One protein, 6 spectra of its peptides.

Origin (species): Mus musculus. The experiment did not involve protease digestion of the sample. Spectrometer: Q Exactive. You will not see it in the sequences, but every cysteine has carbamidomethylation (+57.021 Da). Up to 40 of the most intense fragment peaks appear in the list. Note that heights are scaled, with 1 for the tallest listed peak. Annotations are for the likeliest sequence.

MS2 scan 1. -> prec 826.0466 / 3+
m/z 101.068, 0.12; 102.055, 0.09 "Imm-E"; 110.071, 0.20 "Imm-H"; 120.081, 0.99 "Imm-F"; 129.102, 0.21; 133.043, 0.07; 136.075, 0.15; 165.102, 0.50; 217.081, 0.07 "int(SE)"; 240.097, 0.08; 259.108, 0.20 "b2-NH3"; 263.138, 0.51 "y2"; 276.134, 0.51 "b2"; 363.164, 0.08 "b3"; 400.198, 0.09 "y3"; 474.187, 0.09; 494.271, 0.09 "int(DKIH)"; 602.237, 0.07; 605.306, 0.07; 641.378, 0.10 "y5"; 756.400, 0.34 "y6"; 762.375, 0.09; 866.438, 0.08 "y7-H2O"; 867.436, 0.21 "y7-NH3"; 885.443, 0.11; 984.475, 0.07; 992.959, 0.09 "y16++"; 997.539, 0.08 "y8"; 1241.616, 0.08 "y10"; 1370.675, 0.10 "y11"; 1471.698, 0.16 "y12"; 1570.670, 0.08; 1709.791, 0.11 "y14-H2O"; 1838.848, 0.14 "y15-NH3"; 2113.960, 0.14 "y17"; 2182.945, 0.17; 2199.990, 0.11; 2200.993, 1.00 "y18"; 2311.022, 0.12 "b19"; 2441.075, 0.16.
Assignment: FQSEEQQQTEDELQDKIHPF [99%]

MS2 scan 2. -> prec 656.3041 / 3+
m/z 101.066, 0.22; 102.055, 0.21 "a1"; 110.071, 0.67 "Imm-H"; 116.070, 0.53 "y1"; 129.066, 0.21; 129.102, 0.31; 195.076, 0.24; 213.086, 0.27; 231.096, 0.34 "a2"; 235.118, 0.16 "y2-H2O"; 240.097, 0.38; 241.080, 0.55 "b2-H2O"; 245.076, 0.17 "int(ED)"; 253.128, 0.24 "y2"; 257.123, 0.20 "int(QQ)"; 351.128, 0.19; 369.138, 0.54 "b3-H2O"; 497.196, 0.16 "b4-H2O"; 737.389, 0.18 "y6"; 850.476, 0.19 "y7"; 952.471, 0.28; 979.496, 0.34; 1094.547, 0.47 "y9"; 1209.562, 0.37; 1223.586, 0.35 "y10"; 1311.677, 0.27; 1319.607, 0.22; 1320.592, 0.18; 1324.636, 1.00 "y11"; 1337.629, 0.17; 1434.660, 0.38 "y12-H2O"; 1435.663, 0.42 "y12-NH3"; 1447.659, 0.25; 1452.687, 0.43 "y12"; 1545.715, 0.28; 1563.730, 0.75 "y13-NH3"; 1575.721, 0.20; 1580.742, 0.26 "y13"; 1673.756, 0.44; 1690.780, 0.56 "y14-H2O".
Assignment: EEQQQTEDELQDKIHP [99%]

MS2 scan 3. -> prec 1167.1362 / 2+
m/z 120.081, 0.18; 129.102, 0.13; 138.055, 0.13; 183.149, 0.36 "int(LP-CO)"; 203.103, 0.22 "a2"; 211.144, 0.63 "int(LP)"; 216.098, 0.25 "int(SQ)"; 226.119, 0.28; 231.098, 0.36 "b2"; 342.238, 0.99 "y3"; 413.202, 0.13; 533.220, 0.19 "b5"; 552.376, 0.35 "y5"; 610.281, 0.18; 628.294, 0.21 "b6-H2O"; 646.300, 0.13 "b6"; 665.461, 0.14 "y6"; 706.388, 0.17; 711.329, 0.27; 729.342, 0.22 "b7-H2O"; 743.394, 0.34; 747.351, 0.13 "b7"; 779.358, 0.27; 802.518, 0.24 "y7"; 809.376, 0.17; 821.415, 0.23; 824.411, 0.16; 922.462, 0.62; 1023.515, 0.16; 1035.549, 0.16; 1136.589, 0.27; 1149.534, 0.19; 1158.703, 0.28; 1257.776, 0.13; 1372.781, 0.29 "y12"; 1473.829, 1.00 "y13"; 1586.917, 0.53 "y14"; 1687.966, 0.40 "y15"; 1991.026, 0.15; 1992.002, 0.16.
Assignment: TESQSLTLTDVENLHLPLPLL [99%]

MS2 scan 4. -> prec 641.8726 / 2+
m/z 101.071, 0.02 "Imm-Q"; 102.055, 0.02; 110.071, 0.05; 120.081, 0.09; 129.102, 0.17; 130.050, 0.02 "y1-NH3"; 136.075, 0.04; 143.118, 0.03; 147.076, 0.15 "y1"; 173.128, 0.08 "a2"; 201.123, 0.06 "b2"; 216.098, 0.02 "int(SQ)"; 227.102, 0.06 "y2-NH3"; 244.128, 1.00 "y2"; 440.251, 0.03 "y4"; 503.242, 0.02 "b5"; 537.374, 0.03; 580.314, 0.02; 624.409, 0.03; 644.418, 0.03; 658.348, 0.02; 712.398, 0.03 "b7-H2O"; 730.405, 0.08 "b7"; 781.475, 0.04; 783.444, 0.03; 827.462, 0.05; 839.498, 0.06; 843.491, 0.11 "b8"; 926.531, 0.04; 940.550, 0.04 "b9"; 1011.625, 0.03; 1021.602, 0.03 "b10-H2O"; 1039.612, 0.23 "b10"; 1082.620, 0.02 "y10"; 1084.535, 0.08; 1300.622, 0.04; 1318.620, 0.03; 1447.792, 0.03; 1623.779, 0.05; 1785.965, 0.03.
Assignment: SLSQSKVLPVPQ [99%]

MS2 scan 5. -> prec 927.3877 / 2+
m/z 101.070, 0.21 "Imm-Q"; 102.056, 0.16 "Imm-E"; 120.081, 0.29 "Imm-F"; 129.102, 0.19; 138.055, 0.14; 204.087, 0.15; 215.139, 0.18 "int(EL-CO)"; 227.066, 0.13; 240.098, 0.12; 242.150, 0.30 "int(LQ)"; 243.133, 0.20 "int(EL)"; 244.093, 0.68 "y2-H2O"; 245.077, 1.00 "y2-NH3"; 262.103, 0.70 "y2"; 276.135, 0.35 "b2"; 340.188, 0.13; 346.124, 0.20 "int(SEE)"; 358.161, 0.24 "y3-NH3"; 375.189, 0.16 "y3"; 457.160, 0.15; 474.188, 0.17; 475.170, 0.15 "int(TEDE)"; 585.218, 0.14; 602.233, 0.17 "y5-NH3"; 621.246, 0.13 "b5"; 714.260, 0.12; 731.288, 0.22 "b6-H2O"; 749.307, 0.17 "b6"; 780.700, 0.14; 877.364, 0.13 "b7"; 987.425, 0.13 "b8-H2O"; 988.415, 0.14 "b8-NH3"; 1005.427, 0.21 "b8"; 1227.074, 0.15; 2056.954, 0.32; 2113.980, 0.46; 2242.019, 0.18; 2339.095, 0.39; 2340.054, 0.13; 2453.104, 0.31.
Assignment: FQSEEQQQTEDELQD [99%]

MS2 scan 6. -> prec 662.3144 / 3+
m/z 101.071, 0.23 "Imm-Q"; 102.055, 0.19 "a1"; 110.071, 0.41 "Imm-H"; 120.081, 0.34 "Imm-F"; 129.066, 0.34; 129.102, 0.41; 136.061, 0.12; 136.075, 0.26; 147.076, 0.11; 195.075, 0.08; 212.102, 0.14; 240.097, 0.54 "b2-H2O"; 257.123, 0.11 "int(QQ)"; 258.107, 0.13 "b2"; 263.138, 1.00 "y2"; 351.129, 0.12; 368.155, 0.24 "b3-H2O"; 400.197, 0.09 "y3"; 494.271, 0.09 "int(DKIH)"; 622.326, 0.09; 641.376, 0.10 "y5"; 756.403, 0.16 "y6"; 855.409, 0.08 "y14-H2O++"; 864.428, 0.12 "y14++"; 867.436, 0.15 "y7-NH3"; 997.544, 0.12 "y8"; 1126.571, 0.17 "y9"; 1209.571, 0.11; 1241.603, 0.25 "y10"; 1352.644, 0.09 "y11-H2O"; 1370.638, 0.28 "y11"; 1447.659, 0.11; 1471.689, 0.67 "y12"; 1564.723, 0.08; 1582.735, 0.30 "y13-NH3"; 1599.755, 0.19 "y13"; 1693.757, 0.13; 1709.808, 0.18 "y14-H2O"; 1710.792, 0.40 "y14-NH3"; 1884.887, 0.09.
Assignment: EQQQTEDELQDKIHPF [99%]

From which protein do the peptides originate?
Beta-casein (CSN2, P02666, Bos taurus).

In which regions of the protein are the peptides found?
FQSEEQQQTEDELQD (48-62), FQSEEQQQTEDELQDKIHPF (48-67), EEQQQTEDELQDKIHP (51-66), EQQQTEDELQDKIHPF (52-67), TESQSLTLTDVENLHLPLPLL (135-155), SLSQSKVLPVPQ (179-190).

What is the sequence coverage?
Sequence coverage: 53/224 residues, 24%.